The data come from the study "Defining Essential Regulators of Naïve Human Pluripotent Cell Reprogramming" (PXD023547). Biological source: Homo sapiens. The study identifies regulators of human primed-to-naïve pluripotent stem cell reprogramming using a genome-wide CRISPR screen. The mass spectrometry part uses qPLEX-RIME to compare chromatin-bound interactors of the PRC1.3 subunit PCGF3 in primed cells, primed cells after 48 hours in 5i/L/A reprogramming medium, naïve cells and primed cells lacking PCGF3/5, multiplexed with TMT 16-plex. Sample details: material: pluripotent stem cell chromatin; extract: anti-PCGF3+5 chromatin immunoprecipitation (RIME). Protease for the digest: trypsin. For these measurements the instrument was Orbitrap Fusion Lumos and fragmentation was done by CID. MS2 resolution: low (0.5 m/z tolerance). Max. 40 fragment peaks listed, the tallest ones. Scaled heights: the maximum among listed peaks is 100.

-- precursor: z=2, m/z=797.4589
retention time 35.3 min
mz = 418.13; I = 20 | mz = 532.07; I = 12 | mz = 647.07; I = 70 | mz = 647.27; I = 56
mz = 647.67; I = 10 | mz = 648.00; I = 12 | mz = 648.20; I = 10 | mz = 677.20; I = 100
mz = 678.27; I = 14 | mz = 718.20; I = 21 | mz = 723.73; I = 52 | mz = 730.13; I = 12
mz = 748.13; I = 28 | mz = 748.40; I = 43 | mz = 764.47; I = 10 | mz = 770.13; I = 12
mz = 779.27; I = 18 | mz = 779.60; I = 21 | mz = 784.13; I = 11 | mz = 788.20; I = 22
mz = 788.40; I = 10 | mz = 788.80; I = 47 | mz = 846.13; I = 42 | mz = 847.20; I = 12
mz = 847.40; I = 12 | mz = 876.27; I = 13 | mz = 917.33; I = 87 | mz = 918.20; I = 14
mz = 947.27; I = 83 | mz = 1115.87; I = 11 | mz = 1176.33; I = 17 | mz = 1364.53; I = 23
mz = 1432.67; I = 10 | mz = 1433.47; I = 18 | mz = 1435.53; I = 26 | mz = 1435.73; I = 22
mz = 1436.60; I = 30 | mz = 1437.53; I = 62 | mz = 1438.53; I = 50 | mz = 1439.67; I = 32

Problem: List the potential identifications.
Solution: [TMTpro]-LNDAQAPK[TMTpro]E
Match confidence: high, 99%
Not ruled out: none close

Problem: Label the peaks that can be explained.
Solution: y3 at 677.20 | y4 at 748.40 | y5 at 876.27 | y6 at 947.27 | y8 at 1176.33 | b1 at 418.13 | b2 at 532.07 | b3 at 647.07 | b4 at 718.20 | b5 at 846.13 | b6 at 917.33 | b8(2+) at 723.73 | prec-H2O(2+) at 788.20 | y3 M+1 at 678.27 | b5 M+1 at 847.20 | b6 M+1 at 918.20

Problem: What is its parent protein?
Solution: Immunoglobulin G-binding protein A (spa, P38507, Staphylococcus aureus), residues 320 to 328.

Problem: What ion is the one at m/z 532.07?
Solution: At m/z 532.07 the ion is b2, which denotes the first 2 residues (LN), charge 1+.

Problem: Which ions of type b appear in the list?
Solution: b1, b2, b3, b4, b5, b6 and b8.